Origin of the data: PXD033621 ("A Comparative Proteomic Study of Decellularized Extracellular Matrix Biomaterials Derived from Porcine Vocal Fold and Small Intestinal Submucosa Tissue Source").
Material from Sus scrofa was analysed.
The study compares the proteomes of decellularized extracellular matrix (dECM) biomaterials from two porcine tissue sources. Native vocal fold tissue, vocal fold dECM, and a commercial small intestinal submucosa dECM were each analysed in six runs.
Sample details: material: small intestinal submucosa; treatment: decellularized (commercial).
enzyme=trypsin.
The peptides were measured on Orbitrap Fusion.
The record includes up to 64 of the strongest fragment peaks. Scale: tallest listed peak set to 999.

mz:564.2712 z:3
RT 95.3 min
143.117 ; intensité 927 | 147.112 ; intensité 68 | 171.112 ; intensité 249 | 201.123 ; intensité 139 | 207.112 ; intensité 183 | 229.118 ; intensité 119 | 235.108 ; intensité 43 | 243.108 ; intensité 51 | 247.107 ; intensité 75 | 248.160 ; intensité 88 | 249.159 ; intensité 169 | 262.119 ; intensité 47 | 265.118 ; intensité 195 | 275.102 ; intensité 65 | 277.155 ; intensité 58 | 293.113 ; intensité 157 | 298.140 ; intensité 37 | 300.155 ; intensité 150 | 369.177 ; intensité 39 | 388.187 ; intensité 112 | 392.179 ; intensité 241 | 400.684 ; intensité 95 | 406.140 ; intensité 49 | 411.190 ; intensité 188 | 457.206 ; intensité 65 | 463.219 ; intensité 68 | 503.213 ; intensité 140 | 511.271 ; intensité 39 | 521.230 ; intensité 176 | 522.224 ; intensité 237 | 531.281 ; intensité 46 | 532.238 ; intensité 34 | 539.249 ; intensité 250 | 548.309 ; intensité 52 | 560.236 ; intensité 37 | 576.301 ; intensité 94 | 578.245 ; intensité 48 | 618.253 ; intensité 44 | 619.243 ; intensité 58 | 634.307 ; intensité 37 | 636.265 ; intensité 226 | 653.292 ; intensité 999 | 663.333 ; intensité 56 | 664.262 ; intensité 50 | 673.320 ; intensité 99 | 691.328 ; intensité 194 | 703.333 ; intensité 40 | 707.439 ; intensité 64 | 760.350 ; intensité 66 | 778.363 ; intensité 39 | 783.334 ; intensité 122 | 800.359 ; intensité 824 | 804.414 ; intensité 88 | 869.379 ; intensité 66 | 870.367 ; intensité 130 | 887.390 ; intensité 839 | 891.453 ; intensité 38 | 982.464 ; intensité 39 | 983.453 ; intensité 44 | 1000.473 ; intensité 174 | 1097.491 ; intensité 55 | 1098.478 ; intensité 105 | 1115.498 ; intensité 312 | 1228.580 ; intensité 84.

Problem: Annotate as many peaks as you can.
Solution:
147.112,y1
248.160,y2
411.190,y3
539.249,y4
653.292,y5
800.359,y6
400.684,y6++
887.390,y7
1000.473,y8
1115.498,y9
1228.580,y10
171.112,b2
300.155,b3
463.219,b4
576.301,b5
691.328,b6
804.414,b7
522.224,y4-NH3
636.265,y5-NH3
783.334,y6-NH3
869.379,y7-H2O
870.367,y7-NH3
982.464,y8-H2O
983.453,y8-NH3
1097.491,y9-H2O
1098.478,y9-NH3
673.320,b6-H2O
143.117,a2
548.309,a5
663.333,a6
201.123,internal LS
207.112,internal SF-CO
229.118,internal LD
235.108,internal SF
243.108,internal NQ
249.159,internal YL-CO
262.119,internal FN
265.118,internal EY-CO
275.102,internal EY-H2O
277.155,internal YL
293.113,internal EY
392.179,internal YLD
406.140,internal NQM[+31.9898]

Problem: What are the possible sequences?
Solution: GLEYLDLSFNQM[+31.9898]TK (90%)